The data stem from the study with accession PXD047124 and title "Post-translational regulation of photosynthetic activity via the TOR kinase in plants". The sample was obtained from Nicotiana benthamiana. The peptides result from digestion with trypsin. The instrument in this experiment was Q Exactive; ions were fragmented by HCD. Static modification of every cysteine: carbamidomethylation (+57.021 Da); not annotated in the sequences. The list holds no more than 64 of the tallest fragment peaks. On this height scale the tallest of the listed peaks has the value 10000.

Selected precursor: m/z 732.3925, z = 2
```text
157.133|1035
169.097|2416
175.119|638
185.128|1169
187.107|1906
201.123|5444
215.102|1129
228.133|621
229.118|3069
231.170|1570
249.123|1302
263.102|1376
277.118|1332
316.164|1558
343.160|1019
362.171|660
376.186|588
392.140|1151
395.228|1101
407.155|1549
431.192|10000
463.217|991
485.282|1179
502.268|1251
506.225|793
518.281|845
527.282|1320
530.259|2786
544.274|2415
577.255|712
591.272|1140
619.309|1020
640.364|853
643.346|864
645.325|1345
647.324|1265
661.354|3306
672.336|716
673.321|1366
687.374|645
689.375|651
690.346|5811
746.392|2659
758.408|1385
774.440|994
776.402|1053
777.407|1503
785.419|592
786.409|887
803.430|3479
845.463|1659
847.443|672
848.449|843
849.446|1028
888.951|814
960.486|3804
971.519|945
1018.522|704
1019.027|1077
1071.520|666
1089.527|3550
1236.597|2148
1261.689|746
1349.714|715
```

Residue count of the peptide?
13 residues in total.

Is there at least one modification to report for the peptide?
No modifications to list.

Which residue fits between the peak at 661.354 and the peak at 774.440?
The match is leucine or isoleucine (L/I): gap 113.086, residue mass 113.084.

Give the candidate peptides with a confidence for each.
ALYDQVLPAFDVL
Conf.: very strong, 99%

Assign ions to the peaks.
internal PAFD (431.192), b6 (690.346), b7 (803.430), y6 (661.354), internal PAFDV (530.259), y2 (231.170), internal PAF (316.164), internal YDQ (407.155), b6-NH3 (673.321), b2 (185.128), b5 (591.272), a2 (157.133), internal DQV (343.160), y7 (774.440), b4 (463.217), b9 (971.519), b7-NH3 (786.409), y6-H2O (643.346), internal YDQV (506.225), b6-H2O (672.336), internal FDV (362.171), b7-H2O (785.419)

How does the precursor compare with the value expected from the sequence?
The error is -0.2 ppm relative to the theoretical m/z of 732.3927.